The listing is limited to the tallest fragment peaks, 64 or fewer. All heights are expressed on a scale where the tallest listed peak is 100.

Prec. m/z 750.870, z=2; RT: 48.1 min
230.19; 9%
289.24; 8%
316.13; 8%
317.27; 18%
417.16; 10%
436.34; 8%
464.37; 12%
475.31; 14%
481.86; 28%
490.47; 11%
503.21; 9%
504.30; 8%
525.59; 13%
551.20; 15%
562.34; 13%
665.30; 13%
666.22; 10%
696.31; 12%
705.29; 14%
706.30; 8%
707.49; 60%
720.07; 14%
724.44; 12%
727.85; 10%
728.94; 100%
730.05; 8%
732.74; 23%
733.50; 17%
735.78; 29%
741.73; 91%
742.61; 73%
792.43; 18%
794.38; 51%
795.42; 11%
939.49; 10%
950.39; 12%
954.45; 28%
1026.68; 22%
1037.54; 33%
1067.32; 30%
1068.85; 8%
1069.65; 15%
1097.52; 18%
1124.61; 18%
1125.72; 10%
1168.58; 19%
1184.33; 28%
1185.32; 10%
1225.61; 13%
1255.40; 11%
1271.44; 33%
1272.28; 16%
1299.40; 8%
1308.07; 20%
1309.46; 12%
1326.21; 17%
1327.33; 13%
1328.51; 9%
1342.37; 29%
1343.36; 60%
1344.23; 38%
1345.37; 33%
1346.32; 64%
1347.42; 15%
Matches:
1. [+229.1629]-SFSNEC[+57.0215]LGTTR | 99%
Mods: a TMT 6/10/11-plex tag on the N-terminus and carbamidomethylation on C6; Calculated mass: 1499.7241 Da; Matched intensity: 28%; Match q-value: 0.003; From protein: Peptidyl-glycine alpha-amidating monooxygenase (Pam, P97467); Position in protein: 41-51; Neutral mass: 1499.725 Da; Order not fixed by the main ion series: L7-G8, T10-R11
Identified fragments: a(1) (289.24), b(1) (317.27), a(2) (436.34), b(2) (464.37), b(3) (551.20), b(4) (665.30), y(6) (707.49), p-H2O++ (741.73), b(5) (794.38), b(5) 13C (795.42), y(8) (950.39), b(6) (954.45), y(9) (1037.54), b(8) (1124.61), b(8) 13C (1125.72), b(9) (1225.61)

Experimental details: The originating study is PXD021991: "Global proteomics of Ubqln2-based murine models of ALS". The study's record names Homo sapiens and Mus musculus. Digest: trypsin. Fragmentation used: CID. Fragment masses are of low resolution, good to about 0.5 m/z.